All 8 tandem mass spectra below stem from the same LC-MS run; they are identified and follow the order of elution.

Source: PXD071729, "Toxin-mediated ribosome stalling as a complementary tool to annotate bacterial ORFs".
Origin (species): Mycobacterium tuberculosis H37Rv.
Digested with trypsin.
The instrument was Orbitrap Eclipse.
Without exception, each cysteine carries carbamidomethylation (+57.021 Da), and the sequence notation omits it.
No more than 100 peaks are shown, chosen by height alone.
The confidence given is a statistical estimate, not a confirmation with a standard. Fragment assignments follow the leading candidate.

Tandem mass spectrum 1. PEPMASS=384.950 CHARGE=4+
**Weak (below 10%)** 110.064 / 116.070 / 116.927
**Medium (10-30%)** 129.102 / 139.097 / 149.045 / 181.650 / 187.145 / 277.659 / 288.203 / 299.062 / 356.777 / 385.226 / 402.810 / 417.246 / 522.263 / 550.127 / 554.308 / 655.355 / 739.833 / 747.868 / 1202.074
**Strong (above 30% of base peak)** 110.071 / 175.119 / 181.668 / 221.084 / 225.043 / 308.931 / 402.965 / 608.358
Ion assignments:
175.119: y1 +R
288.203: y2 +L
417.246: y3 +E
554.308: y4 +H
277.659: y4(2+)
655.355: y5 +T
522.263: y9(2+)
110.071: immonium H
Leading candidate: AAHTIHGGHTHELR 0.90

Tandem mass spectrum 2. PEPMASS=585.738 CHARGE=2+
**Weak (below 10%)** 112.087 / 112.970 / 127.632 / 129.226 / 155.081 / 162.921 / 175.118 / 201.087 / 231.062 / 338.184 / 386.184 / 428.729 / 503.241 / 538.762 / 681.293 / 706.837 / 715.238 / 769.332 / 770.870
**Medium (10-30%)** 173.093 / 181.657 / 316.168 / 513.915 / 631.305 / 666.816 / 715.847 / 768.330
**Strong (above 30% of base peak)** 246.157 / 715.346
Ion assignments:
175.118: y1 +R
338.184: y2 +Y
681.293: y6
768.330: y7 +S
231.062: b2 +DD
112.087: immonium R-17
769.332: y7 isotope
Leading candidate: DDATSGNGDYR 0.90

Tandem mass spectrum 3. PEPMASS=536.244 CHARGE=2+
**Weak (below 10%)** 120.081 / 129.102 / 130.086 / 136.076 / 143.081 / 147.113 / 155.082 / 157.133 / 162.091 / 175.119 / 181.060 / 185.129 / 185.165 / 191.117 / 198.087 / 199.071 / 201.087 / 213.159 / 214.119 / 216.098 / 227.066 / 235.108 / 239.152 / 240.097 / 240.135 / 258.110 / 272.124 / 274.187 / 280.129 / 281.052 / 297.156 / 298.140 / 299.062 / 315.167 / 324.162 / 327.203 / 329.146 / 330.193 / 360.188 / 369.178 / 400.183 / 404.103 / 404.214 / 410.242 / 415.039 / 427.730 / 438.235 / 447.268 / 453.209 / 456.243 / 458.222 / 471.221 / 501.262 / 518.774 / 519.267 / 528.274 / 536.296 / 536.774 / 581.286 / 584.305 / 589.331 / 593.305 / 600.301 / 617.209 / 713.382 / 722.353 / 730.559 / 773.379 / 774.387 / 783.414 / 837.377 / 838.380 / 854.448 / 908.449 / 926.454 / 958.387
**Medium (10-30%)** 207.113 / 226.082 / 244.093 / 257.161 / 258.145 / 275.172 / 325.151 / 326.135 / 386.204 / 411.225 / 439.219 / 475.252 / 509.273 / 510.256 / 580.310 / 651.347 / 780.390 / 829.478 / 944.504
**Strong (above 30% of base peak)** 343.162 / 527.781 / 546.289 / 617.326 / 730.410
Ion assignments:
175.119: y1 +R
593.305: y5
297.156: y5(2+)
722.353: y6 +E
837.377: y7 +D
235.108: b2 +SF
773.379: y7-64
207.113: a2
120.081: immonium F
774.387: y7-64 isotope
838.380: y7 isotope
Leading candidate: SFDESM(+15.99)ALR 0.90
Probably co-isolated: QDVLAAAEQK/2 at m/z 536.79, with y1 147.113, b2 244.093, y2 275.172, b3 343.162, y3 404.214, b4 456.243, y4 475.252, y5 546.289, y6 617.326, y7 730.410, y8 829.478, b9 926.454, y9 944.504

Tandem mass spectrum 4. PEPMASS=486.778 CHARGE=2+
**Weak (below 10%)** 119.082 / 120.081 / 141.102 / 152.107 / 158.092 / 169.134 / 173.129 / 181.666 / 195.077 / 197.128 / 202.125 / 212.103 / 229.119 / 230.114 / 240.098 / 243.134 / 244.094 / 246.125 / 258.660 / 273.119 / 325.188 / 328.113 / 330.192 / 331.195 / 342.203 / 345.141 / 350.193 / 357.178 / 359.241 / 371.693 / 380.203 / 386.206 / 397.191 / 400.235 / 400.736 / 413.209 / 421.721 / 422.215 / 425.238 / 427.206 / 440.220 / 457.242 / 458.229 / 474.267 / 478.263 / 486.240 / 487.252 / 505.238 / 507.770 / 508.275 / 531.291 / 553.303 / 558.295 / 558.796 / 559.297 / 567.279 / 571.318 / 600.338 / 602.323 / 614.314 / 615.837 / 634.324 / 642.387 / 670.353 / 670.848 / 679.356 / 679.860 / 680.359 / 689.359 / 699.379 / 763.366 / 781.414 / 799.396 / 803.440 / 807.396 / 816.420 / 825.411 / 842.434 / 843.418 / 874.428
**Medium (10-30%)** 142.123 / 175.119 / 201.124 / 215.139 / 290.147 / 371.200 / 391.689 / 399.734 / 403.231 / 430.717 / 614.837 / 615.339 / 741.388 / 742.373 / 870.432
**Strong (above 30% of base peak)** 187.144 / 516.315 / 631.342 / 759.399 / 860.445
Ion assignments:
175.119: y1 +R
403.231: y3 +EV
474.267: y4 +A
215.139: b2 +TL
158.092: y1-17
386.206: y3-17
457.242: y4-17
741.388: y7-17
371.200: y7-17(2+)
197.128: b2-18
553.303: b6-17
781.414: b8-17
187.144: a2
478.263: parent-17(2+)
Leading candidate: TLNVAAEVR 0.95
Probably co-isolated: ITQDLLDR/2 at m/z 487.27, with y2 290.147, y4 516.315, y5 631.342, y6 759.399, y7 860.445

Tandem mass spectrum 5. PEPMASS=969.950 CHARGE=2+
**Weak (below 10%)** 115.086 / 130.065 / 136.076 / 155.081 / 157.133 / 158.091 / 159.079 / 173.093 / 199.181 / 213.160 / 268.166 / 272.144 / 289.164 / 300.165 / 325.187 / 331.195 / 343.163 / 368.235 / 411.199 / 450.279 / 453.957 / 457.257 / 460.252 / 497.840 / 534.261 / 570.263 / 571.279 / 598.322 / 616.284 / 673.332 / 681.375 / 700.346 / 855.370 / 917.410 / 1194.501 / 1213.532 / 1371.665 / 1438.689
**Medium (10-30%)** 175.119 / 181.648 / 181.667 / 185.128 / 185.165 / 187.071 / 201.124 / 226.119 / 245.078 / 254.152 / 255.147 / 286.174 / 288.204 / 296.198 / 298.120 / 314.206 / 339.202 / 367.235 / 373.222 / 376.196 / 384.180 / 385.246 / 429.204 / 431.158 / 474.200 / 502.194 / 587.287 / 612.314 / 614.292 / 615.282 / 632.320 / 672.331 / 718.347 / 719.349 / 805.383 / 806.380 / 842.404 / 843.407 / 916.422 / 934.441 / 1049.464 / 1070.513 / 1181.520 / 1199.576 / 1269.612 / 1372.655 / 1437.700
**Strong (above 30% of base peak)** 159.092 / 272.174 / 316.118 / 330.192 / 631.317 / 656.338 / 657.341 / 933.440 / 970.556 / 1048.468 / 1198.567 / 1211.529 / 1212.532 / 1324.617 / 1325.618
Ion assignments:
175.119: y1 +R
289.164: y3 +GG
376.196: y4 +S
534.261: y6 +SA
631.317: y7 +P
718.347: y8 +S
805.383: y9 +S
933.440: y10 +Q
1048.468: y11 +D
1211.529: y12 +Y
1324.617: y13 +L
1437.700: y14 +L
187.071: b2 +AD
316.118: b3 +E
502.194: b4 +W
615.282: b5 +L
158.091: y1-17
614.292: y7-17
700.346: y8-18
916.422: y10-17
1194.501: y12-17
159.079: a2
474.200: a4
587.287: a5
245.078: internal DE
343.163: internal SPSA
431.158: internal DEW
136.076: immonium Y
159.092: immonium W
616.284: b5 isotope
632.320: y7 isotope
719.349: y8 isotope
806.380: y9 isotope
934.441: y10 isotope
1049.464: y11 isotope
1212.532: y12 isotope
1213.532: y12 2nd isotope
1325.618: y13 isotope
Leading candidate: ADEWLLYDQSSPSASGGR 0.99

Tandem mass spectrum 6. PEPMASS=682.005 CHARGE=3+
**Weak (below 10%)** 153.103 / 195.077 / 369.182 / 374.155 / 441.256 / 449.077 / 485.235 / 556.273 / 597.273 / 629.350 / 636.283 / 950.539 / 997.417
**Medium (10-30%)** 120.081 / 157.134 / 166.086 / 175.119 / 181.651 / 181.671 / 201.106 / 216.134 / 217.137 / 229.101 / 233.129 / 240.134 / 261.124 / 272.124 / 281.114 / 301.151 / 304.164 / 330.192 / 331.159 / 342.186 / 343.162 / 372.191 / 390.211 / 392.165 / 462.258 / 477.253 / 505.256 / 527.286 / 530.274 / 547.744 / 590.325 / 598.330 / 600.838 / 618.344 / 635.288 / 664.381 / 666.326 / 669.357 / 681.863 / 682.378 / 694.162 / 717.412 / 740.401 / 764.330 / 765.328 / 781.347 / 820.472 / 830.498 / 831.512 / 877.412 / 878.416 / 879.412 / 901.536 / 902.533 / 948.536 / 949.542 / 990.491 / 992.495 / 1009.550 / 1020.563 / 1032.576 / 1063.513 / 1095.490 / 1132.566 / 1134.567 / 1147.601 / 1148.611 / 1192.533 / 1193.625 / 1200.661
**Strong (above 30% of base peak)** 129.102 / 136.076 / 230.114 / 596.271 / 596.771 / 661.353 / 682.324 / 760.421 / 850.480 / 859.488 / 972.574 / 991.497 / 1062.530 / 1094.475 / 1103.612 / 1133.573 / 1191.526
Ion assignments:
175.119: y1 +R
390.211: y4 +SGA
666.326: y6 +FE
781.347: y7 +D
997.417: y9 +SE
1094.475: y10 +P
547.744: y10(2+)
1191.526: y11 +P
596.271: y11(2+)
272.124: b3 +AAE
343.162: b4 +A
485.235: b6 +AA
669.357: b8 +IA
740.401: b9 +A
764.330: y7-17
120.081: immonium F
596.771: y11(2+) isotope
597.273: y11(2+) 2nd isotope
1192.533: y11 isotope
Leading candidate: AAEAAAIAALPPSEDFESGAR 0.99
Probably co-isolated: YPMIVVAQTVDK/2 at m/z 682.37, with b2 261.124, b3 392.165, y4 462.258, y6 661.353, y7 760.421, y8 859.488, y9 972.574, y10 1103.612, y11 1200.661

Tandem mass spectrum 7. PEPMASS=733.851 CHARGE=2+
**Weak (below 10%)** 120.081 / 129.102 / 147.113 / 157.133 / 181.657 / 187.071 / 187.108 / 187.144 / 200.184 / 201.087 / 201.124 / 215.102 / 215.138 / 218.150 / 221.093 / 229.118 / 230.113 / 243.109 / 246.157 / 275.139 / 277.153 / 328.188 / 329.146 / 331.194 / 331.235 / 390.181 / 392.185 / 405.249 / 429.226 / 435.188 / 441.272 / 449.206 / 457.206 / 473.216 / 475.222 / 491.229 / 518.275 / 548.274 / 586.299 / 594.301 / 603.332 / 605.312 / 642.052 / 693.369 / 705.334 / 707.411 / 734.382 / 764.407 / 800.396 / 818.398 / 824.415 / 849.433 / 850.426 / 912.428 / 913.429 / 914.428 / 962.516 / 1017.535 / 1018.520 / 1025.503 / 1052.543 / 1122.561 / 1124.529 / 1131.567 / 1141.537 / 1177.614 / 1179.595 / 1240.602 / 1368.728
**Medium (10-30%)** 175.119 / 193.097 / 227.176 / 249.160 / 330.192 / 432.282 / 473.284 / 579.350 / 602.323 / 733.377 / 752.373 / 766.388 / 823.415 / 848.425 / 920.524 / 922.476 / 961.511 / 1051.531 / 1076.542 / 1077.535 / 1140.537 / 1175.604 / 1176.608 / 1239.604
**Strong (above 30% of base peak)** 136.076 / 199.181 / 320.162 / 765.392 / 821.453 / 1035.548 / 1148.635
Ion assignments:
175.119: y1 +R
605.312: y5
752.373: y6 +F
823.415: y7 +A
922.476: y8 +V
1051.531: y9 +E
1122.561: y10 +A
1179.595: y11 +G
187.071: b2 +AD
120.081: immonium F
824.415: y7 isotope
1052.543: y9 isotope
Leading candidate: ADTGAEVAFGELMR 0.90
Probably co-isolated: VGYIDVNQFTLAK/2 at m/z 734.40, with y1 147.113, y2 218.150, b3 320.162, y3 331.235, y4 432.282, b5 548.274, y5 579.350, y6 707.411, y7 821.453, y8 920.524, y9 1035.548, y10 1148.635

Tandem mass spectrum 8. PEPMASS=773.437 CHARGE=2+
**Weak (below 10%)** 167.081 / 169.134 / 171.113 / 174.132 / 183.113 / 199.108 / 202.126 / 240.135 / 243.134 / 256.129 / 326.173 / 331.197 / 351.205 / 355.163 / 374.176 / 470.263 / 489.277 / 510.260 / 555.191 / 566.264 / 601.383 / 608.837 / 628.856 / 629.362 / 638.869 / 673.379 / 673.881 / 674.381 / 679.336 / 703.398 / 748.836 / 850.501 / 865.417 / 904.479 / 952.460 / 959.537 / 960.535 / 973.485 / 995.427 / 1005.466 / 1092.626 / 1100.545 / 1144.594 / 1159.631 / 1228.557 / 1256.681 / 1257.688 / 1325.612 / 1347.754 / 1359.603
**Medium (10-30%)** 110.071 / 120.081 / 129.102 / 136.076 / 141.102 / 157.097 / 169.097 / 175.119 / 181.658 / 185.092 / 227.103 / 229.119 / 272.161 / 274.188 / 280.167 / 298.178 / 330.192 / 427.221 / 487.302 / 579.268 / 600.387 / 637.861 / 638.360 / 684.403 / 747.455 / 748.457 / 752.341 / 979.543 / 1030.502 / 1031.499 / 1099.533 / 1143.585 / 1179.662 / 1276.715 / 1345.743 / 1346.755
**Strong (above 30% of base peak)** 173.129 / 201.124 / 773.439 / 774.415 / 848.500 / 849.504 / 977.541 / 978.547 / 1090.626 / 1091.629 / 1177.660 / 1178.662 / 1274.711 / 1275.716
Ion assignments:
175.119: y1 +R
274.188: y2 +V
487.302: y4 +NV
600.387: y5 +L
747.455: y6 +F
848.500: y7 +T
977.541: y8 +E
489.277: y8(2+)
1090.626: y9 +L
1177.660: y10 +S
1274.711: y11 +P
637.861: y11(2+)
1345.743: y12 +A
673.379: y12(2+)
201.124: b2 +TV
272.161: b3 +A
959.537: y8-18
628.856: y11-18(2+)
183.113: b2-18
351.205: b4-18
173.129: a2
773.439: parent(2+)
141.102: internal AP-28
157.097: internal PS-28
167.081: internal PS-18
169.097: internal AP
171.113: internal VA
185.092: internal PS
243.134: internal LE
256.129: internal APS
280.167: internal PSL-18
298.178: internal PSL
427.221: internal PSLE
120.081: immonium F
174.132: a2 isotope
202.126: b2 isotope
629.362: y11-18(2+) isotope
638.360: y11(2+) isotope
673.881: y12(2+) isotope
674.381: y12(2+) 2nd isotope
748.457: y6 isotope
849.504: y7 isotope
850.501: y7 2nd isotope
960.535: y8-18 isotope
978.547: y8 isotope
979.543: y8 2nd isotope
1091.629: y9 isotope
1092.626: y9 2nd isotope
1178.662: y10 isotope
1179.662: y10 2nd isotope
1275.716: y11 isotope
1276.715: y11 2nd isotope
1346.755: y12 isotope
1347.754: y12 2nd isotope
Leading candidate: TVAPSLETFLNVVR 0.99